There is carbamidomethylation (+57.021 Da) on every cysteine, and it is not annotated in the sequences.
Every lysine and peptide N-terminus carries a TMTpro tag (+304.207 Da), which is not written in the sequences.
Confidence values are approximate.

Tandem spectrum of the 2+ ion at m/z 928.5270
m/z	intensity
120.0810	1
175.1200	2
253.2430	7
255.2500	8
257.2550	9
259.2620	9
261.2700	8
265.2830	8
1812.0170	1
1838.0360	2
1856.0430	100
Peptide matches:
- GTDTNVFITILTTR 60%
Precursor neutral mass: 1855.039 Da
Peak labels:
* 1856.0430 = precursor
* 175.1200 = y1
* 120.0810 = immonium F

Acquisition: Sample from Cricetulus griseus. Conditions of this sample: run type: fraction series; strain: CHO-K1 GS; material: cells; extract: tryptic peptides, high pH reversed-phase fraction; fraction: fraction 4. Proteins were digested with trypsin. Measured on timsTOF Pro.